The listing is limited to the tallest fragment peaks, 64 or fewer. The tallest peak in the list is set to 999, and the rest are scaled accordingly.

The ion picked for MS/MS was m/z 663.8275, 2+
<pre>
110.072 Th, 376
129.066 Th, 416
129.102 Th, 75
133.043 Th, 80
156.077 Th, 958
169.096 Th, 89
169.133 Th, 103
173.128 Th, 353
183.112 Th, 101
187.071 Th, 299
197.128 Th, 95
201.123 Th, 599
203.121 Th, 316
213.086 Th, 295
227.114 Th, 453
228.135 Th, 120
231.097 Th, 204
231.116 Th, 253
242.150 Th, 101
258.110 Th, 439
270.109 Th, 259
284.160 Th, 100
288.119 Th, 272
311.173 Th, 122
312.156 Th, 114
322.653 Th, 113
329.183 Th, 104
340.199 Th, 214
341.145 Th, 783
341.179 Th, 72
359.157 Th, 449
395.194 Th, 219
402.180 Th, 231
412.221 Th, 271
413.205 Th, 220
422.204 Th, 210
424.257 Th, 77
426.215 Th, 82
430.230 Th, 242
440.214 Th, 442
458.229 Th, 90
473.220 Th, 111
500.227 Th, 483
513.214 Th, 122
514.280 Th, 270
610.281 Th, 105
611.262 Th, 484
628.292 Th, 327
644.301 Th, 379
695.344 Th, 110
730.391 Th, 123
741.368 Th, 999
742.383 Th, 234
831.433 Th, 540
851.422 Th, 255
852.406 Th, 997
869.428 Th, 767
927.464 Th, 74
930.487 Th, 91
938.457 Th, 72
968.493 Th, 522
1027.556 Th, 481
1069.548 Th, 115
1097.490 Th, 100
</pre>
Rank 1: AGETVQLQC(cam)LAH
How sure: very high
Modifications: carbamidomethylation on C9; Theoretical neutral mass: 1325.6398 Da; Matched intensity: 70%; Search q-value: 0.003; Observed mass: 1325.640 Da; Peptide ends: one end was not made by the enzyme
Assigned peaks: H immonium at 110.072 | b2 at 129.066 | C(cam) immonium at 133.043 | y1 at 156.077 | int. TV-CO at 173.128 | int. TV-H2O at 183.112 | int. GE at 187.071 | int. TV at 201.123 | int. ET-H2O at 213.086 | y2 at 227.114 | int. VQ at 228.135 | int. ET at 231.097 | int. QL at 242.150 | b3 at 258.110 | int. GET-H2O at 270.109 | int. GET at 288.119 | int. TVQ-H2O at 311.173 | int. TVQ at 329.183 | y3 at 340.199 | b4-H2O at 341.145 | b4 at 359.157 | int. LQC(cam) at 402.180 | a5 at 430.230 | b5-H2O at 440.214 | b5 at 458.229 | int. QC(cam)LA at 473.220 | y4 at 500.227 | y5-NH3 at 611.262 | y5 at 628.292 | y6 at 741.368 | y7-NH3 at 852.406 | y7 at 869.428 | y8 at 968.493 | y9 at 1069.548

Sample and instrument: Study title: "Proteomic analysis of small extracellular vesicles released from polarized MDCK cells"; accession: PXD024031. Taxon: Canis lupus familiaris. Sample conditions: strain: MDCK; material: small extracellular vesicles (100,000 g pellet) from conditioned medium; medium: culture medium without fetal bovine serum. The proteins had been digested by trypsin. Data acquired on Q Exactive.